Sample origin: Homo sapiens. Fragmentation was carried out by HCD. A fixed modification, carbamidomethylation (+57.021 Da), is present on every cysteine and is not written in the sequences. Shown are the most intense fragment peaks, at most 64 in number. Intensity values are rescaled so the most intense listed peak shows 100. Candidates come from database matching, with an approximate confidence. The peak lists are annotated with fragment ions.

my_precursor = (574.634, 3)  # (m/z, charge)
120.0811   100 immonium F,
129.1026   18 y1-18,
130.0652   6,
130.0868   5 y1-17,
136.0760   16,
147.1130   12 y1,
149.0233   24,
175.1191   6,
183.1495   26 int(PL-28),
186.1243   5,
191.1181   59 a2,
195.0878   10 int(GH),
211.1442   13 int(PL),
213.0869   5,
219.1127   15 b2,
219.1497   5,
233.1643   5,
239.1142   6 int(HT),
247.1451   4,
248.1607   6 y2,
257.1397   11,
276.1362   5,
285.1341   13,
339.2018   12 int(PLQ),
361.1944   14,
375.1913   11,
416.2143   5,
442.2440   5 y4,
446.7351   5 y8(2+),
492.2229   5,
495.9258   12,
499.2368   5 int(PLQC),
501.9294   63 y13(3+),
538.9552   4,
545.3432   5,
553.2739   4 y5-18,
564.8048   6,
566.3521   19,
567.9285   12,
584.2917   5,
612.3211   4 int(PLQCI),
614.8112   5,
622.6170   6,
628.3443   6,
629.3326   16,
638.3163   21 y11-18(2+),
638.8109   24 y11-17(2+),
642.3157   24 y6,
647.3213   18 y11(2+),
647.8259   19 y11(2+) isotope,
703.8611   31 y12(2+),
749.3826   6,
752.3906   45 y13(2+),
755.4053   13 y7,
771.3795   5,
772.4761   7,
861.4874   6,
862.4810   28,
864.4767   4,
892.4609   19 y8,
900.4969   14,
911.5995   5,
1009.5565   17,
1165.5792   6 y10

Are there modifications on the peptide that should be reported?
None.

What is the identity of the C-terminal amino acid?
K, lysine.

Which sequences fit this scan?
1. AFPLQCIHIAEGHTK (very high)